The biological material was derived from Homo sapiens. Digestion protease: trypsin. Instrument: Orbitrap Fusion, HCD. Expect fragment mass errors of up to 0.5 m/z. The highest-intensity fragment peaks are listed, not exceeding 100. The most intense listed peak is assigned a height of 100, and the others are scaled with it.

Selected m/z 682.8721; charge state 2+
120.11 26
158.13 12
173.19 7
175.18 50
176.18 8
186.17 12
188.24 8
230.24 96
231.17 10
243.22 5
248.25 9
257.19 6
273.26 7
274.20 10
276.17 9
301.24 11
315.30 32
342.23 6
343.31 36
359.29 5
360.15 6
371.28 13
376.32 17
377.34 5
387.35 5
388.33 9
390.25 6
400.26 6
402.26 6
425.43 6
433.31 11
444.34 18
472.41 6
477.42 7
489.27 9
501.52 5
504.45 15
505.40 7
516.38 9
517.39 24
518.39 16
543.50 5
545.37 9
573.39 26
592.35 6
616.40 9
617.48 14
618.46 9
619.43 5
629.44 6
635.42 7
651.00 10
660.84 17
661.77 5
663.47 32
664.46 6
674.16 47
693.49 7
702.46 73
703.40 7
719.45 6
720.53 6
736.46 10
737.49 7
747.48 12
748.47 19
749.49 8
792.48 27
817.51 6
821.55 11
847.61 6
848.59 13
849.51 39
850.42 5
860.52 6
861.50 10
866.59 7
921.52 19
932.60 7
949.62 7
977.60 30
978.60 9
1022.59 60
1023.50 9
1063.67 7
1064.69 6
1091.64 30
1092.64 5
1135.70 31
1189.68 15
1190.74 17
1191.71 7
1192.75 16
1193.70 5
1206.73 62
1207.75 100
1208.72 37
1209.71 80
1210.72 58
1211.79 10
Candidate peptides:
1. [TMT6plex]-LTEEFQNVR: 99%
Mods: a TMT 6/10/11-plex tag on the N-terminus; Matched intensity: 42%; Bonds covered: 8 of 8; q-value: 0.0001; Organism: Homo sapiens
Peaks accounted for: b4 702.46; y8 1022.59; y1 175.18; prec-H2O++ 674.16; b5 849.51; b1 343.31; y5 663.47; a1 315.30; b6 977.60; b7 1091.64; y6 792.48; b3 573.39; imm. F 120.11; y7 921.52; b2 444.34; b8 1190.74; y3-NH3 371.28; y1-NH3 158.13; a5 821.55; y2 274.20; y4 516.38; b6 isotope 978.60; y8 isotope 1023.50; y3 388.33; a3 545.37; a7 1063.67; b4 isotope 703.40; b8 isotope 1191.71; a6 949.62; y2-NH3 257.19; y5 isotope 664.46; b5 isotope 850.42; b7 isotope 1092.64